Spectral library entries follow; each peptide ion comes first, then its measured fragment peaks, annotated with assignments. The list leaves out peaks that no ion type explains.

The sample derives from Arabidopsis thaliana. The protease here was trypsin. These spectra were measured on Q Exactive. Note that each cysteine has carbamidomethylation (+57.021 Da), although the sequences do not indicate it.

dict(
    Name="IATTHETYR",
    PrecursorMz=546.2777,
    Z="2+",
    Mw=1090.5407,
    peaks=[(84.045, 111, "imm E-H2O"), (86.097, 999, "imm L/I"), (110.072, 278, "imm H"), (112.087, 67, "imm R-NH3"), (157.134, 281, "a2"), (158.092, 52, "y1-NH3"), (175.119, 278, "y1"), (185.129, 240, "b2"), (211.120, 31, "TH-CO internal"), (239.114, 167, "TH internal"), (267.110, 61, "HE internal"), (338.182, 14, "y2"), (353.169, 391, "y5++"), (368.158, 15, "THE internal"), (403.694, 112, "y6++"), (439.229, 154, "y3"), (445.209, 13, "y7-H2O++"), (454.216, 74, "y7++"), (480.731, 51, "y8-H2O++"), (489.735, 123, "y8++"), (568.272, 336, "y4"), (705.331, 310, "y5"), (806.379, 174, "y6"), (907.424, 235, "y7"), (978.459, 142, "y8")]
)
How sure: 99%